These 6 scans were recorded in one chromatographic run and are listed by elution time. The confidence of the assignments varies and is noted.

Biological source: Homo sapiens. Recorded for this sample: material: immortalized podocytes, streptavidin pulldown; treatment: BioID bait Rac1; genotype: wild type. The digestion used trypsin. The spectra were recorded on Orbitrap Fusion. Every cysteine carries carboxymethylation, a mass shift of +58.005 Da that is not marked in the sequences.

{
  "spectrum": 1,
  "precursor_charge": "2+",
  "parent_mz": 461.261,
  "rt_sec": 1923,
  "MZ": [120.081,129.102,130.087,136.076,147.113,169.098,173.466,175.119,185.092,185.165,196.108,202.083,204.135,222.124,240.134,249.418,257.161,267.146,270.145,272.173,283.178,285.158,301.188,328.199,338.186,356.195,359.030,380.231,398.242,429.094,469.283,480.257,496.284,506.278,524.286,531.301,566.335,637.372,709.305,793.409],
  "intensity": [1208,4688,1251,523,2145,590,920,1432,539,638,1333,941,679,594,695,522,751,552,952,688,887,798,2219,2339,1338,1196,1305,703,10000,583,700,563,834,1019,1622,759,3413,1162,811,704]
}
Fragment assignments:
- y1, 147.11
- y2, 204.14
- y3, 301.19
- y4, 398.24
- y5, 469.28
- y6, 566.34
- y7, 637.37
- b3, 285.16
- b4, 356.20
- b6, 524.29
- y1-NH3, 130.09
- y3-H2O, 283.18
- y4-H2O, 380.23
- b2-H2O, 196.11
- b3-H2O, 267.15
- b4-H2O, 338.19
- b6-H2O, 506.28
- a1, 129.10
- a3, 257.16
- a4, 328.20
- int. AP, 169.10
- int. AAP, 240.13
Assignment: [Formyl]-KGAAPAPPGK
Assignment confidence: 0.80

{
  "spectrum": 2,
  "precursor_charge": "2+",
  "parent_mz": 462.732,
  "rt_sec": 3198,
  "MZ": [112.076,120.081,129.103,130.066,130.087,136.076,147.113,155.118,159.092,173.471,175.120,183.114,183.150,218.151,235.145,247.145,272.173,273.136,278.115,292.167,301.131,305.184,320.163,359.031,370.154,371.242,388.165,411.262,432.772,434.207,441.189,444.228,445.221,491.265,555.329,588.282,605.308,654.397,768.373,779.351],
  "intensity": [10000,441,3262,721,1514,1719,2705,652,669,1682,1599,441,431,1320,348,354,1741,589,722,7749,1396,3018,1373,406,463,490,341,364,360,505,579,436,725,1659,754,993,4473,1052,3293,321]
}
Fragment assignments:
- y1, 147.11
- y2, 218.15
- y3, 305.18
- y4, 491.27
- y5, 605.31
- y6, 768.37
- b2, 320.16
- b3, 434.21
- y1-NH3, 130.09
- y5-NH3, 588.28
- a1, 129.10
- a2, 292.17
- int. NW-CO, 273.14
- int. YN, 278.12
- int. NW, 301.13
- int. NWS-H2O, 370.15
- int. NWS, 388.17
- imm Y, 136.08
- imm W, 159.09
Assignment: K[Formyl]YNWSAK
Assignment confidence: 0.60
Could also be: [Formyl]-KYNWSAK 0.25
Localization is not certain.

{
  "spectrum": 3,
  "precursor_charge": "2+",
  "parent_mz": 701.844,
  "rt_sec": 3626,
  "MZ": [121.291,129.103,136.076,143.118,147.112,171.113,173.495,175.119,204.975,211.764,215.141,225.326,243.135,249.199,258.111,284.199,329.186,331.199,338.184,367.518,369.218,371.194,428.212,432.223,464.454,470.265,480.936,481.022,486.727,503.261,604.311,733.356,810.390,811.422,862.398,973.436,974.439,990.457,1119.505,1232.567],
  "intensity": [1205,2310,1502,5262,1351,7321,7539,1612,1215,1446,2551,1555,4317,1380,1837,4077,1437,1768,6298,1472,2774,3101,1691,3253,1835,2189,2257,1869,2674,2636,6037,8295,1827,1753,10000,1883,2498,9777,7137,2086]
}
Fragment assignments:
- y1, 175.12
- y4, 432.22
- y5, 503.26
- y6, 604.31
- y7, 733.36
- y8, 862.40
- y9, 990.46
- y10, 1119.51
- y11, 1232.57
- b2, 171.11
- b3, 284.20
- y9-NH3, 973.44
- y9-H2O++, 486.73
- a2, 143.12
- int. LE-CO, 215.14
- int. LE, 243.14
- int. EQ, 258.11
- int. LEQ, 371.19
- int. VLEQ, 470.27
Assignment: AVLEQEETAAAS[Formyl]R
Assignment confidence: 0.85
Formula: C57H95N17O24; Explained intensity: 65%; Bond coverage: 9 of 12

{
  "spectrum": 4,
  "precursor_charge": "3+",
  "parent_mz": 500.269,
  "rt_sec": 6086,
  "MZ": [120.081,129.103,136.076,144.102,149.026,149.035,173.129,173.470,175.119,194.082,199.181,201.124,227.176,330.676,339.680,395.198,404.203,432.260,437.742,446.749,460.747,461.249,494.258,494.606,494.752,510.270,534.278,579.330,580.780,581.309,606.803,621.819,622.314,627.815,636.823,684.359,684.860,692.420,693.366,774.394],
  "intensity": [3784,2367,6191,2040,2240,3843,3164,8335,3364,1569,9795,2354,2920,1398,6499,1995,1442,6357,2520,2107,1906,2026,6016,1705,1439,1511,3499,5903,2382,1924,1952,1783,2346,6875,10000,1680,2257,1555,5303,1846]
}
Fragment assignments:
- y1, 175.12
- y4, 432.26
- y5, 579.33
- y6, 692.42
- y8++, 494.26
- y11++, 636.82
- y12++, 693.37
- b2, 227.18
- b7++, 404.20
- b8++, 460.75
- b9++, 534.28
- y11-H2O++, 627.82
- y12-H2O++, 684.36
- y12-NH3++, 684.86
- b7-H2O++, 395.20
- a2, 199.18
- precursor-NH3+++, 494.61
- int. IS-CO, 173.13
- int. IS, 201.12
- imm F, 120.08
- b8++ isotope, 461.25
Assignment: LIIGDKEIFGISR + a calcium ion in place of two protons (+37.947 Da) (site open)
Assignment confidence: 0.90

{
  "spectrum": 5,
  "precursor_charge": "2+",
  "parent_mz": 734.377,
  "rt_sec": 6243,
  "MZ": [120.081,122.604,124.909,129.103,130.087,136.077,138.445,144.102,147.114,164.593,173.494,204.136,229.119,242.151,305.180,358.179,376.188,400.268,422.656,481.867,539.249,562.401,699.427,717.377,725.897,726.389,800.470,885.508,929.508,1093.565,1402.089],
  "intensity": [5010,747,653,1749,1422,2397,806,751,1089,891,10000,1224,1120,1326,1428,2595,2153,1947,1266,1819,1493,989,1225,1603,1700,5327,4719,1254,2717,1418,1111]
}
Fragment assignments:
- y1, 147.11
- y3, 400.27
- y6, 699.43
- y7, 800.47
- y8, 929.51
- b2, 229.12
- b3, 376.19
- b4, 539.25
- y1-H2O, 129.10
- y1-NH3, 130.09
- b3-H2O, 358.18
- imm F, 120.08
- imm Y, 136.08
Assignment: [Formyl]-LSFYETGEIPRK
Assignment confidence: 0.80
Could also be: LS[Formyl]FYETGEIPRK 0.05
Localization is not certain.

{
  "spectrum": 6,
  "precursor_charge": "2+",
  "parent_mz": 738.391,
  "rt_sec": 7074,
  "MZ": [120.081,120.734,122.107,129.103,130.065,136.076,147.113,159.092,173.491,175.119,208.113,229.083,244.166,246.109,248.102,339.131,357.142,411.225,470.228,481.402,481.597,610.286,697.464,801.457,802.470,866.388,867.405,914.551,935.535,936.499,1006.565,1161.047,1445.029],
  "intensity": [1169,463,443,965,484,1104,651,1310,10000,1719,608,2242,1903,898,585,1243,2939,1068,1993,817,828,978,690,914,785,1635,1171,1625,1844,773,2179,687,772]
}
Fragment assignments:
- y1, 147.11
- y2, 244.17
- y8, 935.54
- y9, 1006.57
- b2, 229.08
- b3, 357.14
- b4, 470.23
- y1-H2O, 129.10
- b3-H2O, 339.13
- b6-H2O, 610.29
- imm Y, 136.08
Assignment: [Formyl]-AEQLASVQYTLPK
Assignment confidence: 0.80